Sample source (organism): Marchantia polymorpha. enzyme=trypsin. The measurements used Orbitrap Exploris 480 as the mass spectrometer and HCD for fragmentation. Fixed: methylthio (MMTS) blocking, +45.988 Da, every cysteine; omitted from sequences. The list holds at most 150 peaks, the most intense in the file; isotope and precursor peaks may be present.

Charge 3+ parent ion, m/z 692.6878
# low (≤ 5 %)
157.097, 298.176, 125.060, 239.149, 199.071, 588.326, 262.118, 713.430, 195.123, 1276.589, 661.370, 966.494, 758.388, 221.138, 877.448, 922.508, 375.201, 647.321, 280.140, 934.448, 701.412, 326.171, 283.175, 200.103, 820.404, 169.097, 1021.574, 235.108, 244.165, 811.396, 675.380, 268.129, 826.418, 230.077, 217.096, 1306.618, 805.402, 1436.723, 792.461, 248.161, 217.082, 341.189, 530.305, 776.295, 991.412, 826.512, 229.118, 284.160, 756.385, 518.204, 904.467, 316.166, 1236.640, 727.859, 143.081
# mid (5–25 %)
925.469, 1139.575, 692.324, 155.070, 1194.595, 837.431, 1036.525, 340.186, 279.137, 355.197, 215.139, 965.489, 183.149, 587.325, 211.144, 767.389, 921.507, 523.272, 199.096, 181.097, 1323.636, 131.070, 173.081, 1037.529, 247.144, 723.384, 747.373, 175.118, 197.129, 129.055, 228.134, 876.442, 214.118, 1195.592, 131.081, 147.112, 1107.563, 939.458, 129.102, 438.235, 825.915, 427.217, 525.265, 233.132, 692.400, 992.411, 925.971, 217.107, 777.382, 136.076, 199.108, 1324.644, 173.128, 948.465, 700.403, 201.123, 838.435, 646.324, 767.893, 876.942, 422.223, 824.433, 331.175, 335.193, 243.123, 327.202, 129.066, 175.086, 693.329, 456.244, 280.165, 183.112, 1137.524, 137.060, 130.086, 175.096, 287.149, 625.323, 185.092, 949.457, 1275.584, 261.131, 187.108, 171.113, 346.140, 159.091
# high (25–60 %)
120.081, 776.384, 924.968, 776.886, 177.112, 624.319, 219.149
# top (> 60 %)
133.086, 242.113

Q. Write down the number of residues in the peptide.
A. 20 residues.

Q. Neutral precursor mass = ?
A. The value is 2075.042 Da, the product of (m/z − 1.00728) and 3.

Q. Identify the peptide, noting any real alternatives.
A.
1) [+42.0106]-AQITSPLESAAQNVTTSSTK [very high, 99%]

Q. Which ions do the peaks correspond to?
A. 242.11 (b2), 624.32 (y6), 1194.60 (y12), 837.43 (y8), 1036.53 (y10), 340.19 (int(PLE)), 355.20 (b3), 965.49 (y9), 767.39 (y15²⁺), 523.27 (y5), 1323.64 (y13), 1037.53 (y10 M+1), 723.38 (y7), 214.12 (a2), 1195.59 (y12 M+1), 147.11 (y1), 1107.56 (y11), 129.10 (y1-H2O), 438.24 (b4-H2O), 427.22 (int(SPLE)), 525.27 (b5-H2O), 1324.64 (y13 M+1), 948.47 (y9-NH3), 838.44 (y8 M+1), 767.89 (y15²⁺ M+1), 422.22 (y4), 335.19 (y3), 327.20 (a3), 456.24 (b4), 280.17 (int(SPL-H2O)), 130.09 (y1-NH3), 625.32 (y6 M+1), 298.18 (int(SPL)), 966.49 (y9 M+1), 758.39 (y15-H2O²⁺), 820.40 (y8-NH3), 1306.62 (y13-NH3), 1436.72 (y14), 248.16 (y2), 341.19 (int(PLE) M+1)

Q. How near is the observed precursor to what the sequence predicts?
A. m/z calculated: 692.6867. Resulting error: +1.6 ppm.